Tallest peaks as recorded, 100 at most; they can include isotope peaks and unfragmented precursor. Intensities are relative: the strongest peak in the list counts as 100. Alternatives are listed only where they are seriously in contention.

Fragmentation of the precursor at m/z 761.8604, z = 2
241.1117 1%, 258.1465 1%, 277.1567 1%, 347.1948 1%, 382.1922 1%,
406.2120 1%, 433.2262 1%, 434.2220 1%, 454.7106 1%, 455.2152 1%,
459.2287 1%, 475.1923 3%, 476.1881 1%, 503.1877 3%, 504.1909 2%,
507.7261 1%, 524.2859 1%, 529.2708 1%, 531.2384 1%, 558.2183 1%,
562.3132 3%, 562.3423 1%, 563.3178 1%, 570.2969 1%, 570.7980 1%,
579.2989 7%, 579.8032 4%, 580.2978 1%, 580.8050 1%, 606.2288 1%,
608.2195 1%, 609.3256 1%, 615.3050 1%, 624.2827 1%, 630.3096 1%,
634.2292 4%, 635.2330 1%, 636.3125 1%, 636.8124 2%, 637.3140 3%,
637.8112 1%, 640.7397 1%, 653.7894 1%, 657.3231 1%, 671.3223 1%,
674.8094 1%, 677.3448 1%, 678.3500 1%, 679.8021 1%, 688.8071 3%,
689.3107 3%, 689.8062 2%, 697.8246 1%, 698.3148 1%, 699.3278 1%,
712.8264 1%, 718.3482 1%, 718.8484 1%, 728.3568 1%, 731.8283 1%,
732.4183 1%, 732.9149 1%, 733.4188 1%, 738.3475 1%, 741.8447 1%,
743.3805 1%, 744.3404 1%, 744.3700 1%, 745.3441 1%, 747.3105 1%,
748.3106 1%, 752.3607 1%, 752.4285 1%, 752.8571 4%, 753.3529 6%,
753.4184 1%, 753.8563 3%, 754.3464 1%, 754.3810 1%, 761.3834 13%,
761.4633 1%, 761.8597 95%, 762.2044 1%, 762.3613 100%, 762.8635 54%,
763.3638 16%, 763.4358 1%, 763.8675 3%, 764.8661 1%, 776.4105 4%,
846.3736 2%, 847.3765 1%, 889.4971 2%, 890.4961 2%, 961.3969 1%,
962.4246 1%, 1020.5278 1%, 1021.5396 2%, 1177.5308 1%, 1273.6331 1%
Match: SYDHMLVDKSAEK
Certainty: 0.99
Molecular formula: C65H103N17O23S
Theoretical neutral mass: 1521.7133 Da
Precursor error: -4.7 ppm
Matched intensity: 86%
Bond coverage: 12 of 12
Measured neutral mass: 1521.706 Da
Stretches of unproven order: none
Fragment annotation: y2-H2O (258.1465) | y3 (347.1948) | y4 (434.2220) | a4 (475.1923) | b4 (503.1877) | b4 13C (504.1909) | y5 (562.3132) | y5 13C (563.3178) | y10-H2O^2+ (570.2969) | y10-NH3^2+ (570.7980) | y10^2+ (579.2989) | y10^2+ 13C (579.8032) | a5 (606.2288) | b11^2+ (624.2827) | b5 (634.2292) | b5 13C (635.2330) | y11^2+ (636.8124) | y11^2+ 13C (637.3140) | y11^2+ 13C2 (637.8112) | y6 (677.3448) | y6 13C (678.3500) | b12-H2O^2+ (679.8021) | b12^2+ (688.8071) | b12^2+ 13C (689.3107) | b12^2+ 13C2 (689.8062) | y12^2+ (718.3482) | y12^2+ 13C (718.8484) | b6 (747.3105) | b6 13C (748.3106) | prec-H2O^2+ (752.8571) | prec-NH3^2+ (753.3529) | prec-NH3^2+ 13C (753.8563) | prec^2+ (761.8597) | prec^2+ 13C (762.3613) | prec^2+ 13C2 (762.8635) | prec^2+ 13C3 (763.3638) | y7 (776.4105) | b7 (846.3736) | b7 13C (847.3765) | y8 (889.4971) | y8 13C (890.4961) | b8 (961.3969) | y9 (1020.5278)

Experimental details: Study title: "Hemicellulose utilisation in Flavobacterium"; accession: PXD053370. Sample species: Flavobacterium sp. F52. Recorded for this sample: material: whole cells; medium: minimal A medium with glucose. Digest: trypsin. The spectra were recorded on Orbitrap Fusion.